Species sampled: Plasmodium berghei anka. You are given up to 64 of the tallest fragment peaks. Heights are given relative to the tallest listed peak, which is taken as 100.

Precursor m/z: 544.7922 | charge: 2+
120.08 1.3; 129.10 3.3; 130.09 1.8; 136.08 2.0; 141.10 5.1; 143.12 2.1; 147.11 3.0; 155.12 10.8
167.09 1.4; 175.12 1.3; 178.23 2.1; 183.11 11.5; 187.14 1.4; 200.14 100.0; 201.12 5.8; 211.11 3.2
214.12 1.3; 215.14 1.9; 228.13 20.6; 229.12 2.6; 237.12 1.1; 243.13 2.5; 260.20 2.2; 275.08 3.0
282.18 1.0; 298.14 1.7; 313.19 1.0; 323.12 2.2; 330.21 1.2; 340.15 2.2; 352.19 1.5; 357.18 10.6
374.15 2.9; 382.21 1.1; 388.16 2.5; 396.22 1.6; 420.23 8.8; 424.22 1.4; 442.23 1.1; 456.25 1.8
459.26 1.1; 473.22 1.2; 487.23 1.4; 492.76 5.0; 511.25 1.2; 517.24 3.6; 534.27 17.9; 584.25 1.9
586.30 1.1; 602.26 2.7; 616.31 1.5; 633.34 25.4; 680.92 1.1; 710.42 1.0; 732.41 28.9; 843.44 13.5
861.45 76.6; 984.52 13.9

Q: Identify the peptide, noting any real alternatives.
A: NIEVVNC(+57.02)LK (confidence 0.99)

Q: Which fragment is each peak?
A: 129.10 -> y1-H2O; 130.09 -> y1-NH3; 147.11 -> y1; 200.14 -> a2; 201.12 -> internal EV-CO; 211.11 -> b2-NH3; 214.12 -> internal VN; 215.14 -> internal IE-CO; 228.13 -> b2; 229.12 -> internal EV; 243.13 -> internal IE; 260.20 -> y2; 275.08 -> internal NC(+57.02); 313.19 -> internal VVN; 340.15 -> b3-NH3; 357.18 -> b3; 374.15 -> internal VNC(+57.02); 388.16 -> internal NC(+57.02)L; 420.23 -> y3; 442.23 -> internal EVVN; 456.25 -> b4; 473.22 -> internal VVNC(+57.02); 487.23 -> internal VNC(+57.02)L; 517.24 -> y4-NH3; 534.27 -> y4; 616.31 -> y5-NH3; 633.34 -> y5; 732.41 -> y6; 843.44 -> y7-H2O; 861.45 -> y7

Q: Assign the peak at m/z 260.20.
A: m/z 260.20 = y2; the last 2 residues (LK), charge 1+.